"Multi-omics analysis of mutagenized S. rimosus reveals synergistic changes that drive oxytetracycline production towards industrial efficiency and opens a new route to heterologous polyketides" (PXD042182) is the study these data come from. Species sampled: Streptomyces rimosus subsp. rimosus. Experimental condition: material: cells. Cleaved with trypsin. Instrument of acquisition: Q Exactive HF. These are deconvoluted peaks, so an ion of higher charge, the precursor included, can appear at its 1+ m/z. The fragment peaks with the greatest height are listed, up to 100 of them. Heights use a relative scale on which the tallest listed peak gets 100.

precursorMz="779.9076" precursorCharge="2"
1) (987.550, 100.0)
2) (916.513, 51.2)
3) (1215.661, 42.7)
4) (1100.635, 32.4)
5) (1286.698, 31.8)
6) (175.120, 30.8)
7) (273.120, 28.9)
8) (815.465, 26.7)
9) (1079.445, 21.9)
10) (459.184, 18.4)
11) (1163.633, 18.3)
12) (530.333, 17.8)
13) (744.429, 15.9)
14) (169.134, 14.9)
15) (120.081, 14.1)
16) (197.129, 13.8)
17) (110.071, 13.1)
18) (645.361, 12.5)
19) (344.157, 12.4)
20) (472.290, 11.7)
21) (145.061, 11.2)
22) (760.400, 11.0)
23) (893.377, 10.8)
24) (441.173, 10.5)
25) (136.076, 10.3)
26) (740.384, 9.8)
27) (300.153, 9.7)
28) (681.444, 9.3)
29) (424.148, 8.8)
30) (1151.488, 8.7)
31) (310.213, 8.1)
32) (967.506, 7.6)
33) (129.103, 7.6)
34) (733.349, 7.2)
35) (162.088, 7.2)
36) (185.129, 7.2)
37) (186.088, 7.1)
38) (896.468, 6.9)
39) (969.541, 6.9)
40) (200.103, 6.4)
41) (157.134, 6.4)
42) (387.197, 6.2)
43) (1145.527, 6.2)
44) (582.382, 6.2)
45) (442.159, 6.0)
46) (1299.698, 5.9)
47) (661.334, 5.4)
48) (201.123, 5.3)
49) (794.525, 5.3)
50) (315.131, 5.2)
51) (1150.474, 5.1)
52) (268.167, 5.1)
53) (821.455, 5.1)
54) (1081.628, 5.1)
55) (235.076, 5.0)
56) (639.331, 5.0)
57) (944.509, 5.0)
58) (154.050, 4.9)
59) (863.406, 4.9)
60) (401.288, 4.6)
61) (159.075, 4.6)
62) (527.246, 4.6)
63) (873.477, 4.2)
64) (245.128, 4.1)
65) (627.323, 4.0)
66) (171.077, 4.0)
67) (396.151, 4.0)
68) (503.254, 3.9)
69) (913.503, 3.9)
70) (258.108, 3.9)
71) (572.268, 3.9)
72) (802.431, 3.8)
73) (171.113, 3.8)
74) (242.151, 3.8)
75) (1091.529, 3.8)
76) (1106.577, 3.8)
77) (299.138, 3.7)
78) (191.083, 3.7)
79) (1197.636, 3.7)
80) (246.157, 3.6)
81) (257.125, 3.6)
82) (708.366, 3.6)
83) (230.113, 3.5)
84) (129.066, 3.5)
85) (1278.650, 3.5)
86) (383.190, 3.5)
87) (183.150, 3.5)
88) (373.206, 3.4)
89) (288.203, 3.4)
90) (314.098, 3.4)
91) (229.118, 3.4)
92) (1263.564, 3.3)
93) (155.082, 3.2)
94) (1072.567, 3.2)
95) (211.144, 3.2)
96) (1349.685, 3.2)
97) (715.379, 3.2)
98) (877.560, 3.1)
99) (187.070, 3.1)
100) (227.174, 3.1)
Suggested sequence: SGQADIATAVDEILR (secure)
Modified residues: none
Formula: C65H111N19O25
Precursor mass error: +0.5 ppm
Intensity explained: 56%
Cleavages seen: 13 of 14
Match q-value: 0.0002
Precursor neutral mass: 1557.801 Da
Order not shown by the fragments: S1-G2
Fragment assignments: {"175.120": "y1", "288.203": "y2", "401.288": "y3", "530.333": "y4", "645.361": "y5", "744.429": "y6", "815.465": "y7", "916.513": "y8", "987.550": "y9", "1100.635": "y10", "1215.661": "y11", "1286.698": "y12", "145.061": "b2", "273.120": "b3", "344.157": "b4", "459.184": "b5", "572.268": "b6", "969.541": "y9-H2O", "441.173": "b5-H2O", "442.159": "b5-NH3", "245.128": "a3", "157.134": "int(IA-CO)", "159.075": "int(AD-CO)", "171.113": "int(AV)", "185.129": "int(IA)", "186.088": "int(GQ)", "187.070": "int(AD)", "200.103": "int(QA)", "201.123": "int(DI-CO)", "227.174": "int(IL)", "229.118": "int(DI)", "257.125": "int(GQA)", "315.131": "int(QAD)"}